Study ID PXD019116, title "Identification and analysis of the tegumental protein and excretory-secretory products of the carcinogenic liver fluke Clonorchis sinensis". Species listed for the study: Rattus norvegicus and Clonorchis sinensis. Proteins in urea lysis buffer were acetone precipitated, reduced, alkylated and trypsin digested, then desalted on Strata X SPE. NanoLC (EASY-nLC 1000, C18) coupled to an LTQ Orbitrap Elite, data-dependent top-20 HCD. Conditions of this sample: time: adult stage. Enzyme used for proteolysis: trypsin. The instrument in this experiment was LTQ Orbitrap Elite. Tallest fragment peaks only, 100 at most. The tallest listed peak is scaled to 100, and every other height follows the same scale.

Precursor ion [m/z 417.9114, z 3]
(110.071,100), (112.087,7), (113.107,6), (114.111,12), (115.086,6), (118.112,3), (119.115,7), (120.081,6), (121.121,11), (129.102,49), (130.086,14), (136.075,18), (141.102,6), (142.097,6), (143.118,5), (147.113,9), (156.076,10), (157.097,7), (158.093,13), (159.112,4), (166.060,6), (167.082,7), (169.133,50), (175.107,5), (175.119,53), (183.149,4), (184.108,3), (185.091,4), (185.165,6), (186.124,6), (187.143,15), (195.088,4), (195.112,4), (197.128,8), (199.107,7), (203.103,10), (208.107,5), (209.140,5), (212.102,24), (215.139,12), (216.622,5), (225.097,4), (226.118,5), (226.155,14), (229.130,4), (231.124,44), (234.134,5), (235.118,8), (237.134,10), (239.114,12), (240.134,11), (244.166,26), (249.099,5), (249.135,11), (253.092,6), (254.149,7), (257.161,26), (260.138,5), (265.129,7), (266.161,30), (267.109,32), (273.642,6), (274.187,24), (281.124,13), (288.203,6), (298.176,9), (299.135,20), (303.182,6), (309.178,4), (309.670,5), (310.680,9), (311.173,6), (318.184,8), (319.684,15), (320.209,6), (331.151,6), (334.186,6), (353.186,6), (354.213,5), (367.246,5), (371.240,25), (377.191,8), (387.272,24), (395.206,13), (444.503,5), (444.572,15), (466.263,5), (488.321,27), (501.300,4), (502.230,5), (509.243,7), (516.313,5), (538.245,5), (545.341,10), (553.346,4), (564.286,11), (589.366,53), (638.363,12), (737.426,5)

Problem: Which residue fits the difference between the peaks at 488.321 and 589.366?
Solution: Taking the difference yields 101.045, in agreement with threonine (T), residue mass 101.048.

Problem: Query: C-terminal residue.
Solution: R, arginine.

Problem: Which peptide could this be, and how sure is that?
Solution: KHPNSVTTIVR (0.99)

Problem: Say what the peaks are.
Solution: 110.071 -> immonium H, 589.366 -> y5, 175.119 -> y1, 266.161 -> b2, 488.321 -> y4, 257.161 -> y2-NH3, 387.272 -> y3, 274.187 -> y2, 299.135 -> internal PNS, 281.124 -> internal PNS-H2O, 158.093 -> y1-NH3, 249.135 -> b2-NH3, 564.286 -> b5, 112.087 -> immonium R-NH3, 273.642 -> b5-H2O^2